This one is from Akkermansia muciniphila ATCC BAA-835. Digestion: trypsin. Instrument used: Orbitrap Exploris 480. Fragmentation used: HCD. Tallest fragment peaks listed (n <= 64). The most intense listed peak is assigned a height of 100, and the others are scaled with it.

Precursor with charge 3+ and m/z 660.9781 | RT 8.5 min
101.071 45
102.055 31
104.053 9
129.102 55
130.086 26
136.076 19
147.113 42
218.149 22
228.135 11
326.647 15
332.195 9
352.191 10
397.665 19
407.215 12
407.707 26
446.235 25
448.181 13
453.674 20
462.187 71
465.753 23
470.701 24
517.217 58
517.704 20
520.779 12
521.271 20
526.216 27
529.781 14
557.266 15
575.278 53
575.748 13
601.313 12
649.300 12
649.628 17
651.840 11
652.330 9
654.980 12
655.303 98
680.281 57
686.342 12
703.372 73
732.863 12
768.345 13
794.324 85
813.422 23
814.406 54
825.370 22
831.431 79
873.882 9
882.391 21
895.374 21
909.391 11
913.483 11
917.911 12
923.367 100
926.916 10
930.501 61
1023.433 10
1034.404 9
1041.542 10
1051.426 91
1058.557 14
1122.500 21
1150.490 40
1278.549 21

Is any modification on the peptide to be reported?
No, none.

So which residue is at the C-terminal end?
Lysine (K).

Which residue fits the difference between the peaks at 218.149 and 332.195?
The separation is 114.046, consistent with asparagine (N) at residue mass 114.043.

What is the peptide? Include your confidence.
{"MRNDYNEQVQKENNAK": "99%"}

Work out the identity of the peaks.
101.071 = immonium Q | 102.055 = immonium E | 104.053 = immonium M | 129.102 = y1-H2O | 130.086 = y1-NH3 | 136.076 = immonium Y | 147.113 = y1 | 218.149 = y2 | 228.135 = QV internal | 332.195 = y3 | 352.191 = y6++ | 397.665 = b6++ | 407.215 = y7-H2O++ | 407.707 = y7-NH3++ | 446.235 = y4 | 453.674 = b7-NH3++ | 462.187 = b7++ | 465.753 = y8++ | 517.217 = b4 | 517.704 = b8-NH3++ | 520.779 = y9-H2O++ | 521.271 = y9-NH3++ | 526.216 = b8++ | 529.781 = y9++ | 557.266 = y5-H2O | 575.278 = y5 | 575.748 = b9++ | 654.980 = precursor-H2O+++ | 655.303 = precursor-NH3+++ | 680.281 = b5 | 686.342 = y6-NH3 | 703.372 = y6 | 732.863 = y12++ | 768.345 = b12++ | 794.324 = b6 | 813.422 = y7-H2O | 814.406 = y7-NH3 | 825.370 = b13++ | 831.431 = y7 | 873.882 = b14-NH3++ | 882.391 = b14++ | 895.374 = a7 | 909.391 = b15-NH3++ | 917.911 = b15++ | 923.367 = b7 | 930.501 = y8 | 1023.433 = a8 | 1034.404 = b8-NH3 | 1051.426 = b8 | 1058.557 = y9 | 1122.500 = a9 | 1150.490 = b9 | 1278.549 = b10

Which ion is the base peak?
The ion b7 accounts for m/z 923.367: the first 7 residues (MRNDYNE), charge 1+.

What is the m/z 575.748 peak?
The ion b9++ accounts for m/z 575.748: the first 9 residues (MRNDYNEQV), charge 2+.